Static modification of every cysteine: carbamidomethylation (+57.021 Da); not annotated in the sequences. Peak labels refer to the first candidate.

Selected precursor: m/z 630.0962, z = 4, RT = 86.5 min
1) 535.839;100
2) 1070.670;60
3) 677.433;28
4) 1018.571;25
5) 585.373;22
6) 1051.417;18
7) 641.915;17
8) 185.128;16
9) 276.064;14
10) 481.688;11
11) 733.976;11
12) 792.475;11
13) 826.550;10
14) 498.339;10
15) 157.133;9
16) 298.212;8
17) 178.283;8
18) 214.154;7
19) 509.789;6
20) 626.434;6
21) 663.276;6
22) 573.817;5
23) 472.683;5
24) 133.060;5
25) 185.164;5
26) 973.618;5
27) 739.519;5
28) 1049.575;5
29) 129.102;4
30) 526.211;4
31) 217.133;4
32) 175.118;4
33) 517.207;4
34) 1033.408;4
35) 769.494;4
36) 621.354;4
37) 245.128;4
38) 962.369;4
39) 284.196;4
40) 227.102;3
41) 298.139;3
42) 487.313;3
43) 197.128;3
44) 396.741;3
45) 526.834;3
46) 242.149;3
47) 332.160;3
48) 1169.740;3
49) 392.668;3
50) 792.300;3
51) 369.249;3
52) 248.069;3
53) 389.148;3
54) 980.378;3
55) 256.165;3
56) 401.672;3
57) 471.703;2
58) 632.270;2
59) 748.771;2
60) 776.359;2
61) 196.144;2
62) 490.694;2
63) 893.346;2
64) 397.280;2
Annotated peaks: y9++ at 535.839, y9 at 1070.670, y12++ at 677.433, y10++ at 585.373, b9 at 1051.417, y11++ at 641.915, int(AL) at 185.128, b2 at 276.064, b8-H2O++ at 481.688, y13++ at 733.976, y7 at 826.550, y4 at 498.339, int(AL-CO) at 157.133, int(LAL) at 298.212, y5 at 626.434, y8 at 973.618, y6 at 739.519, b9++ at 526.211, int(PF-CO) at 217.133, y1 at 175.118, b9-H2O++ at 517.207, b9-H2O at 1033.408, y14++ at 769.494, int(PF) at 245.128, b8-H2O at 962.369, int(ALV) at 284.196, y8++ at 487.313, int(VP) at 197.128, y9-H2O++ at 526.834, int(PFS) at 332.160, y10 at 1169.740, b6 at 792.300, int(ALAL) at 369.249, a2 at 248.069, b3 at 389.148, b8 at 980.378, int(ALA) at 256.165, b5 at 632.270, b8++ at 490.694, b7 at 893.346, int(LALV) at 397.280
Top hit: DCIKDCTSALALVPFSIKPLLR
P(correct): 99%
Competing matches: none close
Elemental formula: C112H189N29O32S2 | Precursor error: +2.5 ppm | Bonds covered: 17 of 21 | From protein: Mitochondrial import receptor subunit TOM34 (TOMM34, Q15785) | Location: 69-90 | Organism: Homo sapiens

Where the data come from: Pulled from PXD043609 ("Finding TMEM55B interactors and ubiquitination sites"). The sample was taken from Homo sapiens. The sample: strain: U2OS; material: cells; genotype: overexpression of TMEM55B-GFP; extract: GFP immunoprecipitation, gel bands. enzyme=trypsin. Peptides were fragmented with HCD and the spectra were recorded on Orbitrap Fusion Lumos.